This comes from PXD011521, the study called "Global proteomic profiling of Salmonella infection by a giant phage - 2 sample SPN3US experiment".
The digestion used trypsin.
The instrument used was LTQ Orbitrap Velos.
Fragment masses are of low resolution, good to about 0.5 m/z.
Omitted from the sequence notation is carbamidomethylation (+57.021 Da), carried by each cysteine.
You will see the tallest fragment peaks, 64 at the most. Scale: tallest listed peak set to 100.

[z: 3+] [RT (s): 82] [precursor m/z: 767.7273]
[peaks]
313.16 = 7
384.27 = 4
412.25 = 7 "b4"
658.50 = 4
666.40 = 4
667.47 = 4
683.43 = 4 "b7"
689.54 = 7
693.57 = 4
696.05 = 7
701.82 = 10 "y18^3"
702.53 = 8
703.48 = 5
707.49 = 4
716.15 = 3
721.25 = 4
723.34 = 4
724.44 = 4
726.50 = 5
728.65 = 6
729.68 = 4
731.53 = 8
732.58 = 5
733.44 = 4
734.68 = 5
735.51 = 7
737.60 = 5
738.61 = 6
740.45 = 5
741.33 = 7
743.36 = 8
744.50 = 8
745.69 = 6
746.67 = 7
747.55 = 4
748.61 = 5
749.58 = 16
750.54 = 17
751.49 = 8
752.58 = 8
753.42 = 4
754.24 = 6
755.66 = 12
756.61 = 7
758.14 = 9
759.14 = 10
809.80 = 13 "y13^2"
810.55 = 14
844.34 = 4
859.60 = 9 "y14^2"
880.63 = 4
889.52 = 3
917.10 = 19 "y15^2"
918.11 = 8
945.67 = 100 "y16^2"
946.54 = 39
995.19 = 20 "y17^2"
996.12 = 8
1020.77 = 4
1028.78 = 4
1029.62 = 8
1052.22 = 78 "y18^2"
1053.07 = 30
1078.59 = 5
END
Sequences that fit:
- VVNVGDVVEVM[Oxidation]VLDIDEERR | probable, 90%
Monoisotopic mass: 2300.1682 Da
Explained intensity: 39%
Measured neutral mass: 2300.160 Da